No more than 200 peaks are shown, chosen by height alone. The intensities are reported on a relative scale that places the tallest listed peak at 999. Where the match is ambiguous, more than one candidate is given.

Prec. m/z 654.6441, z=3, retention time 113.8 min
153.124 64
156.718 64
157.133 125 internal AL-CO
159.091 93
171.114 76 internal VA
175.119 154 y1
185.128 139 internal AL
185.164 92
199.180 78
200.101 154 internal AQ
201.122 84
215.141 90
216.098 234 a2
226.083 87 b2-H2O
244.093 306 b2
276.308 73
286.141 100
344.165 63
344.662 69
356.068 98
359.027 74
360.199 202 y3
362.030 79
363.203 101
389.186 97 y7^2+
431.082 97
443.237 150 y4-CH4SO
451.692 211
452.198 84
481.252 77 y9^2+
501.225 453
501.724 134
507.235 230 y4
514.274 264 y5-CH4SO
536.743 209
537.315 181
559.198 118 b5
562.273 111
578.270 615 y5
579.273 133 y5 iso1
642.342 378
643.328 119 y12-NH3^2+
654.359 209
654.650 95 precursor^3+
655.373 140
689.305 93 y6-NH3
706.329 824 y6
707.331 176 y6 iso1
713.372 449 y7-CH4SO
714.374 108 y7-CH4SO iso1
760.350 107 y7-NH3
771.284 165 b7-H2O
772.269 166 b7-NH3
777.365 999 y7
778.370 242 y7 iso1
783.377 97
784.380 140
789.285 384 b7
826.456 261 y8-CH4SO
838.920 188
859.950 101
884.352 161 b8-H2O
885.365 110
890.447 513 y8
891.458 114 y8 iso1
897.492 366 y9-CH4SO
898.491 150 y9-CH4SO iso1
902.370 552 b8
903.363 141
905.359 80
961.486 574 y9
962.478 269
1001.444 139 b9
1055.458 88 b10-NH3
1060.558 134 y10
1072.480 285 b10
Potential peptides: {"NEEDATELVALAQAM[Oxidation]NAR": "99%"}
Mods: oxidation on M15; Theoretical neutral mass: 1960.9160 Da; Mass error: -2.8 ppm; Matched intensity: 70%; Cleavages seen: 12 of 17; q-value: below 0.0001; Protein: Ubiquitin-like modifier-activating enzyme 1 (Uba1, G3IBG3); Location: 351-368; Protein's organism: Cricetulus griseus; Measured neutral mass: 1960.910 Da

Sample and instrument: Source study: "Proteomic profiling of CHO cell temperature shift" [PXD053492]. Source species: Cricetulus griseus. Sample details: strain: CHO-K1 (monoclonal antibody producing); material: cells; medium: SFM-II; treatment: 37 °C (no shift). The protease here was trypsin. Instrument: Orbitrap Eclipse; fragmentation: HCD.